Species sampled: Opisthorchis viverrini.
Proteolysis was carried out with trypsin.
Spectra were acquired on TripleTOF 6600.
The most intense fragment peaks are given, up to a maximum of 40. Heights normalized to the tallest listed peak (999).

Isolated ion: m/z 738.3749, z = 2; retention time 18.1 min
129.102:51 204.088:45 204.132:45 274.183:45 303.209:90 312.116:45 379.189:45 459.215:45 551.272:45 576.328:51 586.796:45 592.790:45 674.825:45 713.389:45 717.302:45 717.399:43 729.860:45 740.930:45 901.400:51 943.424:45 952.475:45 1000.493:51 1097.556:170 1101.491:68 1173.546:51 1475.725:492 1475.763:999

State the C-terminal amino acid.
The residue is lysine (K).

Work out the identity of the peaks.
y9 at 1097.56; y1-H2O at 129.10; y5 at 576.33; y8 at 1000.49; b9 at 1173.55; y2 at 204.13; b4-NH3 at 459.22; y10++ at 592.79; y6 at 713.39; prec-NH3++ at 729.86

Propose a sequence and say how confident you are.
KYSPTWHC[+57.0215]IVGK
Confidence: confident